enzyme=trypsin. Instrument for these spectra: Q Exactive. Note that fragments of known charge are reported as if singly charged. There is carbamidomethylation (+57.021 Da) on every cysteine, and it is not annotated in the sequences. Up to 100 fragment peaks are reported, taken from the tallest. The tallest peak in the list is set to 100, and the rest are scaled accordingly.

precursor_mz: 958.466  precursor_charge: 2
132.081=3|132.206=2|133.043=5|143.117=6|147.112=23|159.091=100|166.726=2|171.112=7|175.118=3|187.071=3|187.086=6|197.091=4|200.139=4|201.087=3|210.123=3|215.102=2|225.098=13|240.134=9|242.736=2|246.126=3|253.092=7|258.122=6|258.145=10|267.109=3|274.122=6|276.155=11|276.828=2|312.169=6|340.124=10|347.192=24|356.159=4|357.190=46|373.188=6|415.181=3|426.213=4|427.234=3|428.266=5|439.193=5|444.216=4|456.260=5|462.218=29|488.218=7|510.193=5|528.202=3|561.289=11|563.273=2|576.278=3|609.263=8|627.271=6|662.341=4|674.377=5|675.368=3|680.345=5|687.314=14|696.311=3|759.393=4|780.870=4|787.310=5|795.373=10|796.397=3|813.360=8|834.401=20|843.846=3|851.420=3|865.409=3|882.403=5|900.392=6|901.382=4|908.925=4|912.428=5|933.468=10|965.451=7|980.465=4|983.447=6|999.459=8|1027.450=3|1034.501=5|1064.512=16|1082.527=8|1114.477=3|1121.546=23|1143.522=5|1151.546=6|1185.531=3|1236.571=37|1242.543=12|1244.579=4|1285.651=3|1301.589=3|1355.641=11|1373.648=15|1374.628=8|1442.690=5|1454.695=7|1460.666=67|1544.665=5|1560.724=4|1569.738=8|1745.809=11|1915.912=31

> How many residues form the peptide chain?
Peptide length = 17 residues.

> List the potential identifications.
VAWVSHDSTVCLVDAEK (very high)

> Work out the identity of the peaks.
159.091 (immonium W) | 1460.666 (y_13) | 357.190 (b_3) | 1236.571 (y_11) | 1915.912 (precursor) | 462.218 (y_4) | 347.192 (y_3) | 1121.546 (y_10) | 147.112 (y_1) | 834.401 (y_7) | 1064.512 (b_10-H2O) | 1373.648 (y_12) | 687.314 (y_12++) | 225.098 (SH internal) | 1242.543 (b_11) | 1355.641 (b_12) | 561.289 (y_5) | 1745.809 (y_15) | 276.155 (y_2) | 933.468 (y_8) | 795.373 (b_7) | 340.124 (SHD internal) | 258.145 (y_2-H2O) | 1082.527 (b_10) | 1569.738 (b_14) | 171.112 (b_2) | 488.218 (CLVD internal) | 965.451 (b_9-H2O) | 1454.695 (b_13) | 253.092 (HD internal) | 373.188 (WVS internal) | 258.122 (AW internal) | 983.447 (b_9) | 274.122 (CL internal) | 143.117 (a_2) | 439.193 (VSHD internal) | 456.260 (b_4) | 882.403 (b_8) | 674.377 (y_6) | 133.043 (immonium C(cam)) | 1034.501 (y_9) | 428.266 (a_4) | 680.345 (b_6) | 444.216 (y_4-H2O) | 662.341 (b_6-H2O) | 908.925 (y_16++) | 246.126 (CL-CO internal) | 415.181 (VDAE internal) | 187.071 (DA internal) | 201.087 (AE internal) | 215.102 (VD internal)

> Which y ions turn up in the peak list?
y1, y2, y3, y4, y5, y6, y7, y8, y9, y10, y11, y12, y13, y15 and y16.

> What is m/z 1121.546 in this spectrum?
That peak, m/z 1121.546, is y_10: the last 10 residues (STVCLVDAEK), charge 1+.